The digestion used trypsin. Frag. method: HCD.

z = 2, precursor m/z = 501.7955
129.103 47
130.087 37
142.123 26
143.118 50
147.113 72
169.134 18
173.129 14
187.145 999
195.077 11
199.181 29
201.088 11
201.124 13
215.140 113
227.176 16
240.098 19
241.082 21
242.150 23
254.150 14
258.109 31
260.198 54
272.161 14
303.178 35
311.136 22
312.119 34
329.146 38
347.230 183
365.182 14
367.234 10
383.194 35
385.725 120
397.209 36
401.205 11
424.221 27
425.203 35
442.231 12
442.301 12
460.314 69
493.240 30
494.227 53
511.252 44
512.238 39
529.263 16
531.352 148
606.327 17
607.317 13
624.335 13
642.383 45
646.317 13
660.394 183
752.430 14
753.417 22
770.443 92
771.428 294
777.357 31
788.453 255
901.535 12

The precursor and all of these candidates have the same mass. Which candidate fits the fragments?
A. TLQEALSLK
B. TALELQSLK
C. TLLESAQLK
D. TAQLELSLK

A
Matched fragment ions of the b and y series: 9 for A, 4 for B, 5 for C and 5 for D.

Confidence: confident, 99%
Fragment ions:
y1 147.113
y2 260.198
y3 347.230
y4 460.314
y5 531.352
y6 660.394
y7 788.453
y8 901.535
b2 215.140
y1-H2O 129.103
y1-NH3 130.087
y4-H2O 442.301
y6-H2O 642.383
y7-H2O 770.443
y7-NH3 771.428
y7-H2O²⁺ 385.725
a2 187.145
int(LS-CO) 173.129
int(EA) 201.088
int(LS) 201.124
int(QE-H2O) 240.098
int(LQ) 242.150
int(ALS-H2O) 254.150
int(QE) 258.109
int(ALS) 272.161
int(QEA-H2O) 311.136
int(QEA) 329.146
int(EALS) 401.205
int(LQEA) 442.231